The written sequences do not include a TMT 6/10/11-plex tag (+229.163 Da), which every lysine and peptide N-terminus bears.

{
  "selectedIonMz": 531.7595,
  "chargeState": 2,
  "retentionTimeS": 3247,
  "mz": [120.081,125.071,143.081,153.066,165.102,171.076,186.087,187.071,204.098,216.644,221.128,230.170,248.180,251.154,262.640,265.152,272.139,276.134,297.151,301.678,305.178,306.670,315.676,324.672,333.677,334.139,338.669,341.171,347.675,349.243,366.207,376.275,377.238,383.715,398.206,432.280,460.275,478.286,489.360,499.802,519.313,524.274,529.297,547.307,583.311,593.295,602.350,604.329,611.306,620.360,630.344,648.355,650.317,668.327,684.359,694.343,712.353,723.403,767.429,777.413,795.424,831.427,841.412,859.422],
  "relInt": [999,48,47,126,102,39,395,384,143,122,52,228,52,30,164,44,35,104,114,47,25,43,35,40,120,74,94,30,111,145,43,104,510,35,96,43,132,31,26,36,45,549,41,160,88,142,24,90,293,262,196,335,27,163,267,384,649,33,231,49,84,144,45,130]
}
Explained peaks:
  120.08 immonium F
  712.35 b4
  524.27 b2
  377.24 b1
  186.09 y2-H2O
  187.07 y2-NH3
  694.34 b4-H2O
  648.36 b4-CH4SO
  611.31 b3
  684.36 a4
  230.17 tag ion
  547.31 b3-CH4SO
  349.24 a1
  831.43 a5
  204.10 y2
  593.30 b3-H2O
  460.28 b2-CH4SO
  859.42 b5
  276.13 int(FQ)
  583.31 a3
  795.42 b5-CH4SO
  334.14 y3-NH3
  841.41 b5-H2O
Top hit: FM(+15.99)STFQG - 98%
PTMs: oxidation on M2; Matched intensity: 67%; Cleavages seen: 5 of 6; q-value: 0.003; Protein match: ATP synthase subunit alpha, mitochondrial (blw, P35381); Organism: Drosophila melanogaster; Measured neutral mass: 1061.504 Da; Order not shown by the fragments: Q6-G7

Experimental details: Source species: Drosophila melanogaster. Recorded for this sample: run type: fraction series; strain: w1118; material: thorax (skeletal muscle), male; mixed conditions: age 1 week and 8 weeks; fraction: 7. The peptides result from digestion with trypsin. Instrument used: Orbitrap Fusion. Fragmentation used: HCD.